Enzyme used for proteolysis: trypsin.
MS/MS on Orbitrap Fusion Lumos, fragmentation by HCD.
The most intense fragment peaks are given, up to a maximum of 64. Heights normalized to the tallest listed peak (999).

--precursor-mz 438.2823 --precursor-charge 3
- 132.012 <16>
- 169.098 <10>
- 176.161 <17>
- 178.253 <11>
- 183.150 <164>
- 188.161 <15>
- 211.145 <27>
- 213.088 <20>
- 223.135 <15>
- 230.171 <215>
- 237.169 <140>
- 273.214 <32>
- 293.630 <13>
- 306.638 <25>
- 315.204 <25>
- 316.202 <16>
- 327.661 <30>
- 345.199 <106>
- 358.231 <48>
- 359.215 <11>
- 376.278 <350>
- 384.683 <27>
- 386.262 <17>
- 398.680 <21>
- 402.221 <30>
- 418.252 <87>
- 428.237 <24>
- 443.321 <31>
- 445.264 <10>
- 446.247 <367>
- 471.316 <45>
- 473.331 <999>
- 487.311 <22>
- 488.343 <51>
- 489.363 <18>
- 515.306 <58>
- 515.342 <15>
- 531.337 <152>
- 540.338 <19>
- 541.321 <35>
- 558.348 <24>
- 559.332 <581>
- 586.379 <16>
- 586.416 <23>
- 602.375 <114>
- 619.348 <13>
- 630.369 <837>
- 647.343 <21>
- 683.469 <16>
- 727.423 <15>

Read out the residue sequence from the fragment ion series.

The precursor's neutral mass is 1311.825 Da, given m/z 438.2823 and charge 3+.

y ladder, read from the C-terminal end, beginning with water plus a proton (19.018):
y1 376.278: +357.260 = K(+229.16)
y2 473.331: +97.053 = P
y3 586.416: +113.085 = L/I
y4 683.469: +97.053 = P
Remainder from the last y ion to MH+: 629.36 = an unassigned stretch

b series, read from the N-terminus, beginning at a proton (1.007):
b1 345.199: +344.192 = D with the terminal +229.16
b2 446.247: +101.048 = T
b3 559.332: +113.085 = L/I
b4 630.369: +71.037 = A
b5 727.423: +97.054 = P
From the last b ion up to MH+ less water: 567.40 = an unassigned stretch

This spectrum was matched to [+229.1629]-DTLAPLPK[+229.1629], which has a computed mass of 1311.817 Da. Telling L from I takes more than these masses.

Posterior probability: 99%
Fragment assignments: int AP 169.098, int PL-CO 183.150, int PL 211.145, whole tag 230.171, y2(2+) 237.169, b1 345.199, y1 376.278, a2 418.252, b2-H2O 428.237, b2 446.247, y2 473.331, a3 531.337, b3-H2O 541.321, b3 559.332, y3 586.416, a4 602.375, b4 630.369, y4 683.469, b5 727.423